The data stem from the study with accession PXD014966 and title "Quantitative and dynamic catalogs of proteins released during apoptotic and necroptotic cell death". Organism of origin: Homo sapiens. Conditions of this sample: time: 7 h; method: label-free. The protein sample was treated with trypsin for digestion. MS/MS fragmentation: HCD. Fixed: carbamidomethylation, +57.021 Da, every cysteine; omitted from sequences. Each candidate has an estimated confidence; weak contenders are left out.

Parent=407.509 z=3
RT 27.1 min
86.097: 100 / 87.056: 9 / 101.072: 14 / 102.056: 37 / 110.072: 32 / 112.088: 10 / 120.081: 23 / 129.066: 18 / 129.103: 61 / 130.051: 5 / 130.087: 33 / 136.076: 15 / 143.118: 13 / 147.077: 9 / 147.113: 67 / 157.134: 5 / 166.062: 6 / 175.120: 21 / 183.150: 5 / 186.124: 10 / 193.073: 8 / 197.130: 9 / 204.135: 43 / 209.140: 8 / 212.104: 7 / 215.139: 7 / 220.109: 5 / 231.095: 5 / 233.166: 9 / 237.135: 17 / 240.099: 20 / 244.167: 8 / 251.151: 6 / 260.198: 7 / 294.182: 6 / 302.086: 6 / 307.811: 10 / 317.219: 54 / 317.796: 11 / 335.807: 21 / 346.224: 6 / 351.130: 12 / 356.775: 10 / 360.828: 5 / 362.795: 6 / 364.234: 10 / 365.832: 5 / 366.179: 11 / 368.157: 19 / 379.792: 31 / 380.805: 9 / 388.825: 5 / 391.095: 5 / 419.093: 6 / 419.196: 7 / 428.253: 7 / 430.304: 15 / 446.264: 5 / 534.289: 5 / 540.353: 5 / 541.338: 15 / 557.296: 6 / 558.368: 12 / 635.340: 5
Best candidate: VHELNEEIGK plus an iron(III) ion in place of three protons (+52.911 Da), site not determined
Probability correct: 90%
Fragment assignments:
86.097: 100 "Imm-L/I" / 87.056: 9 "Imm-N" / 101.072: 14 "unassigned" / 102.056: 37 "Imm-E" / 110.072: 32 "Imm-H" / 112.088: 10 "unassigned" / 120.081: 23 "unassigned" / 129.066: 18 "unassigned" / 129.103: 61 "y1-18" / 130.051: 5 "unassigned" / 130.087: 33 "y1-17" / 136.076: 15 "unassigned" / 143.118: 13 "unassigned" / 147.077: 9 "unassigned" / 147.113: 67 "y1" / 157.134: 5 "unassigned" / 166.062: 6 "unassigned" / 175.120: 21 "unassigned" / 183.150: 5 "unassigned" / 186.124: 10 "y2-18" / 193.073: 8 "unassigned" / 197.130: 9 "unassigned" / 204.135: 43 "y2" / 209.140: 8 "a2" / 212.104: 7 "unassigned" / 215.139: 7 "unassigned" / 220.109: 5 "unassigned" / 231.095: 5 "unassigned" / 233.166: 9 "unassigned" / 237.135: 17 "b2" / 240.099: 20 "unassigned" / 244.167: 8 "unassigned" / 251.151: 6 "unassigned" / 260.198: 7 "unassigned" / 294.182: 6 "unassigned" / 302.086: 6 "unassigned" / 307.811: 10 "unassigned" / 317.219: 54 "y3" / 317.796: 11 "unassigned" / 335.807: 21 "unassigned" / 346.224: 6 "unassigned" / 351.130: 12 "unassigned" / 356.775: 10 "unassigned" / 360.828: 5 "unassigned" / 362.795: 6 "unassigned" / 364.234: 10 "unassigned" / 365.832: 5 "unassigned" / 366.179: 11 "unassigned" / 368.157: 19 "unassigned" / 379.792: 31 "unassigned" / 380.805: 9 "unassigned" / 388.825: 5 "unassigned" / 391.095: 5 "a3" / 419.093: 6 "b3" / 419.196: 7 "unassigned" / 428.253: 7 "y4-18" / 430.304: 15 "unassigned" / 446.264: 5 "y4" / 534.289: 5 "unassigned" / 540.353: 5 "unassigned" / 541.338: 15 "unassigned" / 557.296: 6 "y5-18" / 558.368: 12 "unassigned" / 635.340: 5 "unassigned"